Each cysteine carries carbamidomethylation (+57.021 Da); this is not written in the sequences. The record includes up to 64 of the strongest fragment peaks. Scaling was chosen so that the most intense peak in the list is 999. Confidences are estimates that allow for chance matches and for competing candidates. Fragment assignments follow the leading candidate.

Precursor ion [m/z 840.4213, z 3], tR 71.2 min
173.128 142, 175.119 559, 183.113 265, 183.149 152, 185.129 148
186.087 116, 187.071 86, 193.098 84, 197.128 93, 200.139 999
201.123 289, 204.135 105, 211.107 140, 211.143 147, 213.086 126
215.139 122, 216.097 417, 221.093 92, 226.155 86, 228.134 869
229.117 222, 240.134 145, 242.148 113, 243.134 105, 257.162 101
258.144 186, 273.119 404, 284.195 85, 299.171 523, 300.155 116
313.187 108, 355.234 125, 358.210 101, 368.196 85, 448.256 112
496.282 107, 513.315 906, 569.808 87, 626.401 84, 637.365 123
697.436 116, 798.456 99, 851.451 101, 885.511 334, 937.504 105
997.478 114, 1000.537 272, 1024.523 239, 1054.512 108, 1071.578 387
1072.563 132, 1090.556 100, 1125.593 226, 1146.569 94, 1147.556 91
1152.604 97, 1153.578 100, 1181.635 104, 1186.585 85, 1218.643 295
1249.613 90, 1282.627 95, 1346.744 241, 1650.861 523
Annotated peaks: y1 175.119, int IP-CO 183.149, int LA 185.129, int AD 187.071, a2 200.139, int LD-CO 201.123, b2-NH3 211.107, int IP 211.143, int EL-CO 215.139, b2 228.134, int LD 229.117, int EK-H2O 240.134, int QL 242.148, int EL 243.134, y4^2 257.162, int EK 258.144, b3 299.171, int ALD 300.155, y4-NH3 496.282, y4 513.315, y5 626.401, y6 697.436, y8 885.511, y9 1000.537, y18^2 1054.512, y10 1071.578, y20^2 1146.569, y11 1218.643, y12 1346.744
Hits: {"NLALDCDELEKFADSTAIPQLR": 0.99}
Calculated mass: 2518.2374 Da; Intensity explained: 61%; Bond coverage: 12 of 21; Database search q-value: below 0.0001; Residues the ladder does not order: N1-L2, D5-E10, S15-T16, P19-L21

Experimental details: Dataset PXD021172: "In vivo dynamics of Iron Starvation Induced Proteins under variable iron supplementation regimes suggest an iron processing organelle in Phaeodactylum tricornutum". Organism: Phaeodactylum tricornutum. The study follows the in vivo localisation of fluorescently tagged iron starvation induced proteins in the diatom Phaeodactylum tricornutum under different iron sources and iron status. A global proteomic analysis compared iron-deficient cells with iron-deficient cells exposed to the siderophore-analogue gallium-desferrichrome (Ga(III)-DFCH) to identify cellular responses to siderophores. Sample conditions: material: cells. Peptides were produced with trypsin as the protease. Spectra from Q Exactive Plus.